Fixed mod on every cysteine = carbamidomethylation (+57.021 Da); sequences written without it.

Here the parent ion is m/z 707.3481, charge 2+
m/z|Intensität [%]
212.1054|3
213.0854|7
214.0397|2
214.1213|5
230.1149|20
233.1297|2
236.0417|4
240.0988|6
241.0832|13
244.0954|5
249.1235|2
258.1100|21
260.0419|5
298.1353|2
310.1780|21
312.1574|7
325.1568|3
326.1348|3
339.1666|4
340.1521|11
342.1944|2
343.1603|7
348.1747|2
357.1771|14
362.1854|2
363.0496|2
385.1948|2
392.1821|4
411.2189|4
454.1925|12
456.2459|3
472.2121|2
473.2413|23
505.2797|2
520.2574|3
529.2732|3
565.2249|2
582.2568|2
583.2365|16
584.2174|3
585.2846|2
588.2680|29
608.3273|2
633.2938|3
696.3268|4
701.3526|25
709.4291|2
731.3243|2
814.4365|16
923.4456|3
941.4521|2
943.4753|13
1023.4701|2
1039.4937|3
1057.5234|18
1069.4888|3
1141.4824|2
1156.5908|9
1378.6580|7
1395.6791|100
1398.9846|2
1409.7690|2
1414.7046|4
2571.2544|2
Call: QEVNELIDYYK
Posterior probability: 0.99
Formula: C64H96N14O22
Monoisotopic mass: 1412.6824 Da
Precursor mass error: -0.5 ppm
Intensity explained: 60%
Backbone bonds with an ion: 8 of 10
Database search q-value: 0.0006
Protein match: Small ribosomal subunit protein mS29 (RSM23, Q01163)
Location: 397-407
Organism: Saccharomyces cerevisiae
Measured neutral mass: 1412.682 Da
Marked peaks: internal VN at 214.1213, a2 at 230.1149, b2-H2O at 240.0988, b2-NH3 at 241.0832, internal NE at 244.0954, b2 at 258.1100, y2 at 310.1780, b3-H2O at 339.1666, b3-NH3 at 340.1521, internal EVN at 343.1603, b3 at 357.1771, internal IDY at 392.1821, b4-NH3 at 454.1925, internal VNEL at 456.2459, y3 at 473.2413, y8-H2O^2 at 520.2574, b5-H2O at 582.2568, b5-NH3 at 583.2365, y4 at 588.2680, b6-NH3 at 696.3268, y5 at 701.3526, y6 at 814.4365, b8-H2O at 923.4456, b8 at 941.4521, y7 at 943.4753, y8 at 1057.5234, y9 at 1156.5908

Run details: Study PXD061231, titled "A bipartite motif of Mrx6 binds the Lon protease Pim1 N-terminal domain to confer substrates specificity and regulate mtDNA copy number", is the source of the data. Sample species: Saccharomyces cerevisiae. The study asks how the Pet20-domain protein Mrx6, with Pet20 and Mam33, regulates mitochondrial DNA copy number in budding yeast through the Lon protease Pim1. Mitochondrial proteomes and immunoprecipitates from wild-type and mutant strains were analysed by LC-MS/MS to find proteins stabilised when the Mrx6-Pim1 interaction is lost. Protease for the digest: trypsin. MS used: impact II. Fragment m/z values are singly charged equivalents where a charge could be assigned, and as recorded otherwise.